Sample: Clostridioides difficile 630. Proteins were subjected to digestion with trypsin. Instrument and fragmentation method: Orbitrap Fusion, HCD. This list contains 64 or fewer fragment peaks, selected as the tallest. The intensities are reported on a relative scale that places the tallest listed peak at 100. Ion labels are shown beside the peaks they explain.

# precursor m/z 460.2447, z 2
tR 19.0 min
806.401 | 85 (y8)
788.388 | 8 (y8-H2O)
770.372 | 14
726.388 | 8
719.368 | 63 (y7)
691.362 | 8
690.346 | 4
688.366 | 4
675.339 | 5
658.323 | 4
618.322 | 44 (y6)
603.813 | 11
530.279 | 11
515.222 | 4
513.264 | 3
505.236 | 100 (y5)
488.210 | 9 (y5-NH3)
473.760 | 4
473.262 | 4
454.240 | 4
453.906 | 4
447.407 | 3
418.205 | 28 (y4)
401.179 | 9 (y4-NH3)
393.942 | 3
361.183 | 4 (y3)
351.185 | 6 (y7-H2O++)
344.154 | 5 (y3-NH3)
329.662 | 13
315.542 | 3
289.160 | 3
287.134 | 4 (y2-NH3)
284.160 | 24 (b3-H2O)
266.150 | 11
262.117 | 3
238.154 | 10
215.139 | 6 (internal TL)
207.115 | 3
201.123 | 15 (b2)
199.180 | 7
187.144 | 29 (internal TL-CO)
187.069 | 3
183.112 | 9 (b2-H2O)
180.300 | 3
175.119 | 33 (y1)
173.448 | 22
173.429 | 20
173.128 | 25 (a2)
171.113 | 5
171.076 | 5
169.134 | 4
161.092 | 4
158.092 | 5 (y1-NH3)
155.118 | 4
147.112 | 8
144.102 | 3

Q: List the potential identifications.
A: ISTLSGGER
Confidence: 0.99

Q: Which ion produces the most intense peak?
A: m/z 505.236 is y5: the last 5 residues (SGGER), charge 1+.

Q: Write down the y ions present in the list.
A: y1, y3, y4, y5, y6, y7 and y8.

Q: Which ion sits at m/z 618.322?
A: m/z 618.322 is y6: the last 6 residues (LSGGER), charge 1+.

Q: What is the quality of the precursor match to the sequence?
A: We calculate m/z 460.2458, so the error is -2.4 ppm.